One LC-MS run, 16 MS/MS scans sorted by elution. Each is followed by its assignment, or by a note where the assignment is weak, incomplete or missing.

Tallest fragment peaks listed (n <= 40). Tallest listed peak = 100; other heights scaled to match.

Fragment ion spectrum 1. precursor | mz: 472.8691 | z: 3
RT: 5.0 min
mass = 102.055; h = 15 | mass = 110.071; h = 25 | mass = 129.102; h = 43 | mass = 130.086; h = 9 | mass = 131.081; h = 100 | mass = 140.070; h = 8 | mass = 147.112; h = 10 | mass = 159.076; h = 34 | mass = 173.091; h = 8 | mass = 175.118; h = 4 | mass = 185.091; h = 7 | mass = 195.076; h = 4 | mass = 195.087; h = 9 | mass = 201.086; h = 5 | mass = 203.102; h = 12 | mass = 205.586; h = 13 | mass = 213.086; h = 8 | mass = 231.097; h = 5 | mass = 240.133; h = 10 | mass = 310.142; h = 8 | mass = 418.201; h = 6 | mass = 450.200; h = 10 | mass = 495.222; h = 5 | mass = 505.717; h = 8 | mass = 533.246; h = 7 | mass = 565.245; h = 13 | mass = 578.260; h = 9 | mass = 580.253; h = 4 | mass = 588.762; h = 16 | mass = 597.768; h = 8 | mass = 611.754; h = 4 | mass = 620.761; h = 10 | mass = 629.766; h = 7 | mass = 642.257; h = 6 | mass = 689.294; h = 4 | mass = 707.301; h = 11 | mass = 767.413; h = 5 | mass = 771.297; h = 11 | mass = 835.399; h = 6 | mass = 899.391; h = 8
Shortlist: {"SAETEKEM(ox)ANM(diox)K": "90%"}
Mods: oxidation on M8 and dioxidation on M11; Elemental formula: C54H93N15O25S2; Matched intensity: 77%
Annotation: immonium E at 102.055, y1-H2O at 129.102, y1-NH3 at 130.086, a2 at 131.081, y1 at 147.112, b2 at 159.076, internal-AE-CO at 173.091, internal-AE at 201.086, internal-ET-CO at 203.102, internal-ET-H2O at 213.086, internal-ET at 231.097, y2 at 310.142, y7-CH4SO++ at 418.201, y7++ at 450.200, y4 at 495.222, y8-H2O++ at 505.717, y9-CH4SO++ at 533.246, y9++ at 565.245, y5-CH4SO at 578.260, y10-CH4SO++ at 597.768, y10-H2O++ at 620.761, y10++ at 629.766, y5 at 642.257, y6-CH4SO at 707.301, y6 at 771.297, y7-CH4SO at 835.399, y7 at 899.391

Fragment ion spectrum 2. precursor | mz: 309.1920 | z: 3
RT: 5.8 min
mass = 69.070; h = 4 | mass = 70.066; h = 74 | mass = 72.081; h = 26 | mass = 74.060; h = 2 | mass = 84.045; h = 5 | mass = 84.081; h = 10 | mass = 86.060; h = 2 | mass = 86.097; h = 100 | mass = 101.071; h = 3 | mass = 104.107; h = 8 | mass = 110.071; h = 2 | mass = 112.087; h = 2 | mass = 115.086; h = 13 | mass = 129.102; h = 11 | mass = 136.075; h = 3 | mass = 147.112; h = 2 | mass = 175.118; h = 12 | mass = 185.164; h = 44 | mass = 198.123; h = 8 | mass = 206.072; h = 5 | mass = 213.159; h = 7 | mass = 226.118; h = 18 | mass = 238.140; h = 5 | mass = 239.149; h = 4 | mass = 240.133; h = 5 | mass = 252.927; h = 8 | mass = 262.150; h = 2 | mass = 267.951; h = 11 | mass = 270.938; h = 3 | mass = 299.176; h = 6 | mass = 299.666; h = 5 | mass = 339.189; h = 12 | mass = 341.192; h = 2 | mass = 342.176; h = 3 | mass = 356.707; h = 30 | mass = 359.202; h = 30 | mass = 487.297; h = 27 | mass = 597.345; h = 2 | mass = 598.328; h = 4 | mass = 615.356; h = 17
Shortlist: {"IVPQKPSR at M+1": "99%"}
Mods: none; Elemental formula: C41H73N13O11; Matched intensity: 83%; Source protein: Titin (Ttn, A2ASS6)
Annotation: immonium P at 70.066, immonium V at 72.081, immonium Q-NH3 at 84.045, immonium K-NH3 at 84.081, immonium L/I at 86.097, immonium Q at 101.071, immonium R-NH3 at 112.087, y1 at 175.118, a2 at 185.164, internal-PQ-CO at 198.123, b2 at 213.159, internal-PQ at 226.118, y6+++ at 238.140, y2 at 262.150, y5-H2O++ at 299.176, y5-NH3++ at 299.666, y3-H2O at 341.192, y3-NH3 at 342.176, y6++ at 356.707, y3 at 359.202, y4 at 487.297, y5-H2O at 597.345, y5-NH3 at 598.328, y5 at 615.356

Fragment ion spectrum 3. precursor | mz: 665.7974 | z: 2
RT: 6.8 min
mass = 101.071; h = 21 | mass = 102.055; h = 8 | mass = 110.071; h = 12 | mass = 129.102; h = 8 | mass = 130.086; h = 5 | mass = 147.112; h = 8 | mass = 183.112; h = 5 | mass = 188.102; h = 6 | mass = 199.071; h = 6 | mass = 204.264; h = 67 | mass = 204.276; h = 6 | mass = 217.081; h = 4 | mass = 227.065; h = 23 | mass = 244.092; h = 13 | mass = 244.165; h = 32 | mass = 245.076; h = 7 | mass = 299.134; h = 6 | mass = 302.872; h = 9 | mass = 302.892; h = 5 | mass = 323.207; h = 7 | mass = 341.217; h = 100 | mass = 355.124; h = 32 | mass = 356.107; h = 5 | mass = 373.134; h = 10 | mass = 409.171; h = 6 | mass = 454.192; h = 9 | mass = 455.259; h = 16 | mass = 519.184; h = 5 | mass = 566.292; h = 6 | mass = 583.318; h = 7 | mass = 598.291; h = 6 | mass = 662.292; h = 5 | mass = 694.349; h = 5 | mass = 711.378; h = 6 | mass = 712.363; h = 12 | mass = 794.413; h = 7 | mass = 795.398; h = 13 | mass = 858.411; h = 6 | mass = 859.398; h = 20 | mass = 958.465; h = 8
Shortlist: {"EDQVM(ox)Q(deam)QNPPK": "95%"}
Mods: oxidation on M5 and deamidation on Q6; Elemental formula: C54H87N15O22S; Matched intensity: 70%
Annotation: immonium Q at 101.071, a1 at 102.055, y1-H2O at 129.102, y1-NH3 at 130.086, y1 at 147.112, a2 at 217.081, b2-H2O at 227.065, internal-DQ at 244.092, y2 at 244.165, b2 at 245.076, y3-H2O at 323.207, y3 at 341.217, b3-H2O at 355.124, b3-NH3 at 356.107, b3 at 373.134, b4-H2O at 454.192, y4 at 455.259, internal-M(ox)Q(deam)QN at 519.184, y5-NH3 at 566.292, y5 at 583.318, y6 at 712.363, y7-CH4SO at 795.398, y7 at 859.398, y8 at 958.465

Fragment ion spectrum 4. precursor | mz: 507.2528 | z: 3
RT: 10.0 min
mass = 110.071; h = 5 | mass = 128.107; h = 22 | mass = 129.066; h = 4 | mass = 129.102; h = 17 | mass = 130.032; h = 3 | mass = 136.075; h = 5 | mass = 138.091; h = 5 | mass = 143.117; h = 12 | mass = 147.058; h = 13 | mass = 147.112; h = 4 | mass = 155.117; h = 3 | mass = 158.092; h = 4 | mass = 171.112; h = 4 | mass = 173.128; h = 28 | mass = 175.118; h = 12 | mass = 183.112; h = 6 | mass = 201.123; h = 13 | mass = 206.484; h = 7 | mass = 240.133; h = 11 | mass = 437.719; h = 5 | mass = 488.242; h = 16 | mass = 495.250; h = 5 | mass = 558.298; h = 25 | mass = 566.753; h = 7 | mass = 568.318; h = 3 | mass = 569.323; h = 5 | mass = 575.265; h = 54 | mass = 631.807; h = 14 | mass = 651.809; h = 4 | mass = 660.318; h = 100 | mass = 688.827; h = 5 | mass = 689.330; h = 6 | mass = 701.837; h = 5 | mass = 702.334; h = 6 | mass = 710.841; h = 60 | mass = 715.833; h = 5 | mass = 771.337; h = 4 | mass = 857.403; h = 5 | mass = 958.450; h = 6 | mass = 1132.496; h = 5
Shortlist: {"VTGLC(pam)TC(cam)RPGATGR": "90%"}
Mods: propionamide on C5 and carbamidomethylation on C7; Elemental formula: C60H106N22O20S2; Matched intensity: 78%; Source protein: Laminin subunit alpha-2 (Lama2, Q60675)
Annotation: internal-GA at 129.066, internal-GL-CO at 143.117, y1-NH3 at 158.092, internal-GL at 171.112, a2 at 173.128, y1 at 175.118, b2-H2O at 183.112, b2 at 201.123, b3-H2O at 240.133, y8++ at 437.719, y9++ at 488.242, y6 at 558.298, y10-NH3++ at 566.753, y10++ at 575.265, y11++ at 631.807, y12-NH3++ at 651.809, y12++ at 660.318, y13-H2O++ at 701.837, y13-NH3++ at 702.334, y13++ at 710.841, y8-NH3 at 857.403, y9-NH3 at 958.450, y10-NH3 at 1132.496

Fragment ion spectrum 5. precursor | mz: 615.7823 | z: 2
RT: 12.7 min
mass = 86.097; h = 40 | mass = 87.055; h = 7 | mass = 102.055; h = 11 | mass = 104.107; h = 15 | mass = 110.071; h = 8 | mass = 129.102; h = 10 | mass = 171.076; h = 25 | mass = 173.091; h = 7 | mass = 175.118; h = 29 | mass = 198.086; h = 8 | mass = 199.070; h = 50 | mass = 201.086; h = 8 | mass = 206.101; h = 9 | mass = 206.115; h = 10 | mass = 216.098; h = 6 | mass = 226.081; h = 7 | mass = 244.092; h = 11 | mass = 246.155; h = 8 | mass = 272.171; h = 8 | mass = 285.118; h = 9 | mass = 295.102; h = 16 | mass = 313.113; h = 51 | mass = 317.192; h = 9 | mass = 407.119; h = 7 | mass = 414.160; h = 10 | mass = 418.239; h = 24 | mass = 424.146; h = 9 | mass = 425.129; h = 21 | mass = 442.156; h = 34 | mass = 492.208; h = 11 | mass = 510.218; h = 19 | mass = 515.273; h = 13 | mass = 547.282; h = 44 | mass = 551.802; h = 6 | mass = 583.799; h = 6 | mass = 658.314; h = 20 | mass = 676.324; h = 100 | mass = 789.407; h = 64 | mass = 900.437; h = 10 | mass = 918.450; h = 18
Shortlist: {"(+26)-DGNELEETAAR": "80%", "another sequence or form": "20%"}
Annotation: immonium L/I at 86.097, immonium N at 87.055, immonium E at 102.055, a2 at 171.076, internal-TA at 173.091, y1 at 175.118, b2 at 199.070, internal-NE-CO at 216.098, internal-NE-H2O at 226.081, internal-NE at 244.092, y2 at 246.155, a3 at 285.118, b3-H2O at 295.102, b3 at 313.113, y3 at 317.192, a4 at 414.160, y4 at 418.239, b4-H2O at 424.146, b4-NH3 at 425.129, b4 at 442.156, y5 at 547.282, y6-H2O at 658.314, y6 at 676.324, y7 at 789.407, y8-H2O at 900.437, y8 at 918.450

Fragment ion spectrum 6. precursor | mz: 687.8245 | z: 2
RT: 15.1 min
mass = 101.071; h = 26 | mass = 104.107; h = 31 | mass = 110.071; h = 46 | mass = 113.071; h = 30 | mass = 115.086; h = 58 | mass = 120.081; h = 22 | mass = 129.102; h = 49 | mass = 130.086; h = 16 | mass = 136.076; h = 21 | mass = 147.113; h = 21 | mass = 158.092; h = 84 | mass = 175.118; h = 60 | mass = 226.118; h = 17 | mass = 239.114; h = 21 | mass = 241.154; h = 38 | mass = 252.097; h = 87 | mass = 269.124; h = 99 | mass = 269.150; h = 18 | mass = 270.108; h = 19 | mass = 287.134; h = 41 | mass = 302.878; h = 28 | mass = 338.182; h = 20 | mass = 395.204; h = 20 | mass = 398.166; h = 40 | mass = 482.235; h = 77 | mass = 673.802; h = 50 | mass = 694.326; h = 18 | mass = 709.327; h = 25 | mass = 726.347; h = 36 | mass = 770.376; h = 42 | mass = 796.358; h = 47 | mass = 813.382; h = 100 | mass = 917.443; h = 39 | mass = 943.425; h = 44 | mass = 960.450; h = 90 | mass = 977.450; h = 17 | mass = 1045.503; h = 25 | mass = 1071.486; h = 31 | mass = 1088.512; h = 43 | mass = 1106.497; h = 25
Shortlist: {"(+26)-LEETDESQLER": "35%", "another sequence or form": "65%"}
Annotation: immonium Q at 101.071, y1-NH3 at 158.092, y1 at 175.118, a2 at 241.154, b2 at 269.150, y2-NH3 at 287.134, y8 at 977.450, b9 at 1071.486, y9 at 1106.497

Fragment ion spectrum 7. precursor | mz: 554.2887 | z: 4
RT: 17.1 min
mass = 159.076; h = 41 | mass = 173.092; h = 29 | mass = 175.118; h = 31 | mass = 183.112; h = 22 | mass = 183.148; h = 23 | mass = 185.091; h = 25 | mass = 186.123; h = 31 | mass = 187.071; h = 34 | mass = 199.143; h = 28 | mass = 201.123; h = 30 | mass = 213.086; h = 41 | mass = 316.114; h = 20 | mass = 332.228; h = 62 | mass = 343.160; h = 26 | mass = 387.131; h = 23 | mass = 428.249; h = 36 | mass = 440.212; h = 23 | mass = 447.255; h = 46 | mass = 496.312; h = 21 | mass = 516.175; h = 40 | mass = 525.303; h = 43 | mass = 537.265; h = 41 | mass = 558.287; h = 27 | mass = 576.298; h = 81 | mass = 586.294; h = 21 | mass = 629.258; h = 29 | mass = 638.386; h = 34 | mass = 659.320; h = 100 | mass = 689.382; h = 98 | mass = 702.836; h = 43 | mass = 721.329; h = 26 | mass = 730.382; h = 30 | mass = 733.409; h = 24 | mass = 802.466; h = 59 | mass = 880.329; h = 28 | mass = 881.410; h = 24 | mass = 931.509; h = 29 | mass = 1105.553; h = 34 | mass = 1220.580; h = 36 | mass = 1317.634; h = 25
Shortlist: {"LKGEPLTASPDC(pam)EIIEDGKK": "90%"}
Mods: propionamide on C12; Elemental formula: C95H160N24O34S; Matched intensity: 72%; Source protein: Titin (Ttn, A2ASS6)
Annotation: internal-AS at 159.076, internal-TA at 173.092, internal-SP at 185.091, internal-KG at 186.123, internal-GE at 187.071, internal-PD at 213.086, y3 at 332.228, internal-PDC(pam) at 387.131, b4 at 428.249, y4 at 447.255, internal-PDC(pam)E at 516.175, b5 at 525.303, y5-H2O at 558.287, y5 at 576.298, internal-PDC(pam)EI at 629.258, b6 at 638.386, y11++ at 659.320, y6 at 689.382, y12++ at 702.836, y7 at 802.466, y8 at 931.509, y9 at 1105.553, y10 at 1220.580, y11 at 1317.634

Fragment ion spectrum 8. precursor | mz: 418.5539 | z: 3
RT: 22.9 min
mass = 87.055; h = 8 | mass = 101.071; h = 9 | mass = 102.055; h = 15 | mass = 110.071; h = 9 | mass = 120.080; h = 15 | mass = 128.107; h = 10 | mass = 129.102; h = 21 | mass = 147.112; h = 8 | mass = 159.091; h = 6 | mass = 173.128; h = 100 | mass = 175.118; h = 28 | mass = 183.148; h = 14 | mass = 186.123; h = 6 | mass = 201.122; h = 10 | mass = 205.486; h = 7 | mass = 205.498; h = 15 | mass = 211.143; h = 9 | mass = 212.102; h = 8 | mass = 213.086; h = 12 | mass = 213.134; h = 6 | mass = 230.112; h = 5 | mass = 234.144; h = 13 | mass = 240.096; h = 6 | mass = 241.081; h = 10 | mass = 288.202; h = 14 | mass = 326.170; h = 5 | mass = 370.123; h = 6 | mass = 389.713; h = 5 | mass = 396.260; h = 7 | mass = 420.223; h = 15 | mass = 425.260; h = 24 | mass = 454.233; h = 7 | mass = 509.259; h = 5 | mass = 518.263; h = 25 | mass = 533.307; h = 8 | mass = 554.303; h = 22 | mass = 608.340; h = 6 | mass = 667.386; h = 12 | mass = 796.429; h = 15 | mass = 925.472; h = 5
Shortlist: {"SIQEELQ(deam)HLR": "99%"}
Mods: deamidation on Q7; Elemental formula: C53H88N16O19; Matched intensity: 58%; Source protein: Plectin (Plec, Q9QXS1)
Annotation: immonium Q at 101.071, immonium E at 102.055, immonium H at 110.071, a2 at 173.128, y1 at 175.118, b2 at 201.122, y3++ at 213.134, y2 at 288.202, y6-H2O++ at 389.713, y3 at 425.260, y7-H2O++ at 454.233, y8-H2O++ at 518.263, y4 at 554.303, y5 at 667.386, y6 at 796.429, y7 at 925.472

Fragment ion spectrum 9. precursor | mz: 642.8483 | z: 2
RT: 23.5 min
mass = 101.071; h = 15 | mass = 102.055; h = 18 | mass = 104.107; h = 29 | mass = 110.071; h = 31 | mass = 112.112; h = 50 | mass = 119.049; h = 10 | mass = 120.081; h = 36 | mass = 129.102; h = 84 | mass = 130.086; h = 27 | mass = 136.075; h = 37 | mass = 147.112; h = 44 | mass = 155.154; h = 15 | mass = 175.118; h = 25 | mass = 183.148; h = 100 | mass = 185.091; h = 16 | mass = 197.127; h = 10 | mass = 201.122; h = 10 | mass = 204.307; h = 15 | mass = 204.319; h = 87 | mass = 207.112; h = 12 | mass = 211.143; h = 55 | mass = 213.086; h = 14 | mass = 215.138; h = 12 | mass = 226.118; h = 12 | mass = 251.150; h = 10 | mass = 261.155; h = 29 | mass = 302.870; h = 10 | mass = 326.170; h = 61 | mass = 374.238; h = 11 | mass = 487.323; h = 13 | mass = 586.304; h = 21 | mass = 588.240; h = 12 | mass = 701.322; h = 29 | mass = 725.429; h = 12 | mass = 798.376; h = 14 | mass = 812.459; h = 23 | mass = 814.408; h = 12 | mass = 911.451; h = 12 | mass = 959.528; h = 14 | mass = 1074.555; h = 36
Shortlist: {"(+26)-IADFSTHLINK": "60%", "another sequence or form": "40%"}
Annotation: immonium H at 110.071, a1 at 112.112, immonium F at 120.081, y1-H2O at 129.102, y1-NH3 at 130.086, y1 at 147.112, a2 at 183.148, b2 at 211.143, internal-HL at 251.150, y2 at 261.155, b3 at 326.170, y3 at 374.238, y4 at 487.323, y6 at 725.429, b7 at 798.376, y7 at 812.459, b8 at 911.451, y8 at 959.528, y9 at 1074.555

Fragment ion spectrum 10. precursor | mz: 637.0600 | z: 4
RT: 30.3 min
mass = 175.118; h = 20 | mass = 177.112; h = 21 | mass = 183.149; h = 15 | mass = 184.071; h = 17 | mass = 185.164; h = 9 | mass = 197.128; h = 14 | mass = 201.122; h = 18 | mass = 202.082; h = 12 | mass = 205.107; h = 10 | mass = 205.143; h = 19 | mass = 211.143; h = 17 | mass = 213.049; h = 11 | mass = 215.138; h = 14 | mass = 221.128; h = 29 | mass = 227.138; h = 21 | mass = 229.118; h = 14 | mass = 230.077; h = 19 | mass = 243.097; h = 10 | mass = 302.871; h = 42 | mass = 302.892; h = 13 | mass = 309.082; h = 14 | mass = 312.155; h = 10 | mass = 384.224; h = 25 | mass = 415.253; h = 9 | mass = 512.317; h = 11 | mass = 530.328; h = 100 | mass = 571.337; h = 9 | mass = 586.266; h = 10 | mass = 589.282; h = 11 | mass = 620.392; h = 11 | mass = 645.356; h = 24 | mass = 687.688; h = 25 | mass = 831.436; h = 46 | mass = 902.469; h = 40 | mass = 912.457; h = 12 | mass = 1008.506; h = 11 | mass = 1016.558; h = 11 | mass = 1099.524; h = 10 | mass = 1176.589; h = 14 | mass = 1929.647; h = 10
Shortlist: {"NDGGSPVTHYIVEC(cam)LAWDPTGKK at M+1": "60%", "another sequence or form": "40%"}
Annotation: a2 at 202.082, b2-NH3 at 213.049, b2 at 230.077, internal-PTGK at 384.224, y5-H2O at 512.317, y5 at 530.328, y6 at 645.356, y7 at 831.436, y8 at 902.469

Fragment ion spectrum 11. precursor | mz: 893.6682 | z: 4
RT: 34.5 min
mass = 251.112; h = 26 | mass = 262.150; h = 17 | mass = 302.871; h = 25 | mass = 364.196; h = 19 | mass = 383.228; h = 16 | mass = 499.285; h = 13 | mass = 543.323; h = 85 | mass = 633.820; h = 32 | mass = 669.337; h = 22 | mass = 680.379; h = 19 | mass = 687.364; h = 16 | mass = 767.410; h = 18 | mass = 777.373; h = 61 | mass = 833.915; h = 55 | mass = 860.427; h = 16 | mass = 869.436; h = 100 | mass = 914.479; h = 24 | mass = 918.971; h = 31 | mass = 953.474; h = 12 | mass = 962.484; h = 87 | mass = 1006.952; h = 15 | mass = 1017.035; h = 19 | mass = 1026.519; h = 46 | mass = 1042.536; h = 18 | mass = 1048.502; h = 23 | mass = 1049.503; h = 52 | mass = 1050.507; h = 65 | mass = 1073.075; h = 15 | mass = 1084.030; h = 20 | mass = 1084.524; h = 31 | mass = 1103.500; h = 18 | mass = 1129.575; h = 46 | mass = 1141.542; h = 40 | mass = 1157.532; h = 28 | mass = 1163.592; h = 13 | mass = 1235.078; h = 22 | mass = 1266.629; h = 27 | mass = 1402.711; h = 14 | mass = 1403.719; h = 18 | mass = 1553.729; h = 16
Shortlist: {"LSLGQSC(cam)LDEWDDGASVALSEAHSQFSHPSLAR at M+1": "99%"}
Mods: carbamidomethylation on C7; Elemental formula: C152H232N44O54S; Matched intensity: 67%; Source protein: Unconventional myosin-XVIIIa (Myo18a, A0A4Y5WWJ7)
Annotation: b5 at 499.285, y5 at 543.323, y11++ at 633.820, y12++ at 669.337, y6 at 680.379, y7 at 767.410, y14++ at 777.373, y15++ at 833.915, y16-H2O++ at 860.427, y16++ at 869.436, y8 at 914.479, y17++ at 918.971, y18-H2O++ at 953.474, y18++ at 962.484, y20++ at 1026.519, y9 at 1042.536, y21++ at 1084.030, y21++ isotope at 1084.524, b10 at 1103.500, y10 at 1129.575, y22++ at 1141.542, y11 at 1266.629, y14 at 1553.729

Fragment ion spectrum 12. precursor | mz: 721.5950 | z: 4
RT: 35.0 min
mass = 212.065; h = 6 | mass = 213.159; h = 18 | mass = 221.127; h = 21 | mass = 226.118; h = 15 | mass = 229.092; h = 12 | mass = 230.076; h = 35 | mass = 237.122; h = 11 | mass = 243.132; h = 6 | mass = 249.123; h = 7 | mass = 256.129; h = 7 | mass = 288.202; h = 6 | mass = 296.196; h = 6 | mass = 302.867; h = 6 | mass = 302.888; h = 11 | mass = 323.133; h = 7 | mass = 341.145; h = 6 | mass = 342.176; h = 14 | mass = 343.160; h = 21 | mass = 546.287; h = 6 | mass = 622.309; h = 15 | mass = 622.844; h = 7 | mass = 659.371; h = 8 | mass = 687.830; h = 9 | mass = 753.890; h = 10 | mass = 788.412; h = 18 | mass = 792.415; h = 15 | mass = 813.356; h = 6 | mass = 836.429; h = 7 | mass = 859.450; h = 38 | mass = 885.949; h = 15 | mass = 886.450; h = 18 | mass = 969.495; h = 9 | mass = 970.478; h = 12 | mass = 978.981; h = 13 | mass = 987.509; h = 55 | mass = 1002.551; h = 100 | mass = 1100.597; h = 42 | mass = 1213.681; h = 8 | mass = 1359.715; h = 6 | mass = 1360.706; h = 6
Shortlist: {"VITFTGC(cam)M(ox)GETYFDNKPIGLWNFR at M+1": "90%"}
Mods: carbamidomethylation on C7 and oxidation on M8; Elemental formula: C132H192N32O37S2; Matched intensity: 38%; Source protein: Laminin subunit alpha-2 (Lama2, Q60675)
Annotation: b2 at 213.159, b3-H2O at 296.196, y4 at 622.309, y10++ at 622.844, y12++ at 753.890, y6 at 792.415, y14++ at 885.949, y14++ isotope at 886.450, y16-NH3++ at 970.478, y16++ at 978.981, y8 at 1002.551, y11 at 1359.715, y11 isotope at 1360.706

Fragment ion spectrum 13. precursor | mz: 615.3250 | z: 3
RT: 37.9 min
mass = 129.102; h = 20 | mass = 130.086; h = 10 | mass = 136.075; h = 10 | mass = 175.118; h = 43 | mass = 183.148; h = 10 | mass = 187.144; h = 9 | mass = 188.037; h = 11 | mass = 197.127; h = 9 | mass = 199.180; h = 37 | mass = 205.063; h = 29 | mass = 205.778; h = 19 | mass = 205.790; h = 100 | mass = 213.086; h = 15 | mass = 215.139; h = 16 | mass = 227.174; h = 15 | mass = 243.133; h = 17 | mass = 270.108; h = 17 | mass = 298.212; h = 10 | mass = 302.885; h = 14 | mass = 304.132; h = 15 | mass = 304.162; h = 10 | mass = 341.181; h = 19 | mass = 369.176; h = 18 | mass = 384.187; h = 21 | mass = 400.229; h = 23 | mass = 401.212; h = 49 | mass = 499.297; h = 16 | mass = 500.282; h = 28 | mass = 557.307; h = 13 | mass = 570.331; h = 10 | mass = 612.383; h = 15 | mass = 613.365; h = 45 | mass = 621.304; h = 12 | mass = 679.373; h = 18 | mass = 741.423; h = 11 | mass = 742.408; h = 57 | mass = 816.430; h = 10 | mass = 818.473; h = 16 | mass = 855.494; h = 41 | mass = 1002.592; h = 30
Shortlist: {"GM(ox)VFGIPDGVLELVPQ(deam)R": "98%"}
Mods: oxidation on M2 and deamidation on Q16; Elemental formula: C83H134N20O25S; Matched intensity: 45%; Source protein: Basement membrane-specific heparan sulfate proteoglycan core protein (Hspg2, Q05793)
Annotation: y1 at 175.118, b2 at 205.063, internal-PDG at 270.108, b3 at 304.132, y2 at 304.162, internal-PDGV at 369.176, y3-NH3 at 384.187, y3 at 401.212, y4 at 500.282, b6-CH4SO at 557.307, y5 at 613.365, b6 at 621.304, y6 at 742.408, y7 at 855.494

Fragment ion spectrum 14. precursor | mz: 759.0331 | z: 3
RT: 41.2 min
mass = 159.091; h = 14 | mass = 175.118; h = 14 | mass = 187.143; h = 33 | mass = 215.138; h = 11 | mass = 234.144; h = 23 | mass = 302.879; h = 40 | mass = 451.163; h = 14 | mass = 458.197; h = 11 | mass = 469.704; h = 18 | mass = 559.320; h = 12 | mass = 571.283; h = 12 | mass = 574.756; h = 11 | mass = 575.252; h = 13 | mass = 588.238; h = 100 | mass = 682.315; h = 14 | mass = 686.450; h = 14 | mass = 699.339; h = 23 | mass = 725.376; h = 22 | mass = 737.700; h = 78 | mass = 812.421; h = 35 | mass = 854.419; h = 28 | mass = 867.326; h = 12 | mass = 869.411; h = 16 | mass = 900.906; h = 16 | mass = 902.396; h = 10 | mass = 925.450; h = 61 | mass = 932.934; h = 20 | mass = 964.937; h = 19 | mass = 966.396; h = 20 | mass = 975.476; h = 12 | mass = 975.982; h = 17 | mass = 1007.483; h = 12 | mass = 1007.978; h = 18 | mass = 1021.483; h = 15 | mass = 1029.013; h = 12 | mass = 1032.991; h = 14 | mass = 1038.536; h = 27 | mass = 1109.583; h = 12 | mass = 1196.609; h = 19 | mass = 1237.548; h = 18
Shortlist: {"AM(ox)DFDRDVLSALAEVEQLSK and a sodium ion in place of a proton (+21.982 Da), position not fixed by the fragments": "90%"}
Source protein: Laminin subunit beta-1 (Lamb1, P02469)
Annotation: y2 at 234.144, b10-H2O++ at 574.756, b10-NH3++ at 575.252, y6 at 725.376, p-CH4SO+++ at 737.700, y7 at 854.419, b7 at 867.326, b16++ at 900.906, b8-CH4SO at 902.396, y8 at 925.450, b17++ at 964.937, b8 at 966.396, b18++ at 1021.483, y18++ at 1029.013, y9 at 1038.536, y10 at 1109.583, y11 at 1196.609, b11 at 1237.548

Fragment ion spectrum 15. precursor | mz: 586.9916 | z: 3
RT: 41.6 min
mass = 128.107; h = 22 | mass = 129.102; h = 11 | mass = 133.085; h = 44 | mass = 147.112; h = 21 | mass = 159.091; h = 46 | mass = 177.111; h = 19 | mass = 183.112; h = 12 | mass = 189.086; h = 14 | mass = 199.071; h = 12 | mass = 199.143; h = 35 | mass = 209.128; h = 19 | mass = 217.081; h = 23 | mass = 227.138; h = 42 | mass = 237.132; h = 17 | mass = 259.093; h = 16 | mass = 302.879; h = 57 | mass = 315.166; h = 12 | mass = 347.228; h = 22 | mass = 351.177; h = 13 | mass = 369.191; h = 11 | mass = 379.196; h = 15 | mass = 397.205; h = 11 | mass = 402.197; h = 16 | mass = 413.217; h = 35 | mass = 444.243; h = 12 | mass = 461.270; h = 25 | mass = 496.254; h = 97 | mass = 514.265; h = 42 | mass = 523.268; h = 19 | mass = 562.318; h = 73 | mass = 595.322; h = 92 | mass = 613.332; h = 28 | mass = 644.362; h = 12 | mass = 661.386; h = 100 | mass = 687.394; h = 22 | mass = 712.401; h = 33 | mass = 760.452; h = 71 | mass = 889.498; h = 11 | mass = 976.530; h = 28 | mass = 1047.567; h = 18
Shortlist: {"(ac)-LAWTVVASEVVTNSLK": "90%"}
Mods: acetylation on the N-terminus; Elemental formula: C80H131N19O25; Matched intensity: 79%; Source protein: Titin (Ttn, A2ASS6)
Annotation: a1 at 128.107, y1-H2O at 129.102, y1 at 147.112, immonium W at 159.091, internal-SE-CO at 189.086, internal-SE-H2O at 199.071, a2 at 199.143, b2-H2O at 209.128, internal-SE at 217.081, b2 at 227.138, internal-VTN at 315.166, y3 at 347.228, internal-VTNS at 402.197, b3 at 413.217, y4-NH3 at 444.243, y4 at 461.270, b4-H2O at 496.254, b4 at 514.265, y5 at 562.318, b5-H2O at 595.322, b5 at 613.332, y6-NH3 at 644.362, y6 at 661.386, b6 at 712.401, y7 at 760.452, y8 at 889.498, y9 at 976.530, y10 at 1047.567

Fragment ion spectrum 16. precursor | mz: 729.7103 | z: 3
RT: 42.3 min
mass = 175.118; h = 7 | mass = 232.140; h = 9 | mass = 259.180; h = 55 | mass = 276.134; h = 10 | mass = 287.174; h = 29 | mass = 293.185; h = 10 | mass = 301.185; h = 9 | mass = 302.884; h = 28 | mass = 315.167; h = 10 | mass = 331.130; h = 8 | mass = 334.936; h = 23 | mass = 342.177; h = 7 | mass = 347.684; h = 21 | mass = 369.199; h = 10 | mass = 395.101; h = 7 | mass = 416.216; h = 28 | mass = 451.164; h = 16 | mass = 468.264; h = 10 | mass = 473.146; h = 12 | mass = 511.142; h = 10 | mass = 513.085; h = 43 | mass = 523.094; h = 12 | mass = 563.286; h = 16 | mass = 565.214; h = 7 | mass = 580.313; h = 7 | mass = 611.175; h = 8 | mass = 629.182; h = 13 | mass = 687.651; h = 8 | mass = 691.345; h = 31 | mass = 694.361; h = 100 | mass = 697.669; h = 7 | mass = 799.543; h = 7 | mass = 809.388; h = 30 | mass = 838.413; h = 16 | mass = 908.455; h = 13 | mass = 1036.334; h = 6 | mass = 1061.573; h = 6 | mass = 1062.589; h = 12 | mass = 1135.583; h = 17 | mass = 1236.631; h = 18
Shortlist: {"(+26)-FLEFQFLTGGLVDPEVHGR": "90%"}
Mods: an acetaldehyde adduct on the N-terminus; Matched intensity: 60%; Source protein: Desmoplakin (Dsp, E9Q557)
Annotation: y1 at 175.118, y2 at 232.140, a2 at 259.180, internal-FQ at 276.134, b2 at 287.174, y6++ at 347.684, y3 at 369.199, b3 at 416.216, y4 at 468.264, b4 at 563.286, b5 at 691.345, y6 at 694.361, y7 at 809.388, b6 at 838.413, y8 at 908.455, y11 at 1135.583, y12 at 1236.631

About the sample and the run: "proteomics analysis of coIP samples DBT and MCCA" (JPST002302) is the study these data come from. The sample is from Mus musculus. Heart lysates in RIPA buffer immunoprecipitated with anti-DBT, anti-MCCA or IgG on protein G beads; tryptic peptides analysed label-free by nanoLC C18 on Q Exactive HF, positive ESI, data-dependent acquisition. Experimental condition: genotype: wild type; treatment: anti-MCCA antibody pull-down. Cleavage enzyme: trypsin. Fragmentation by HCD.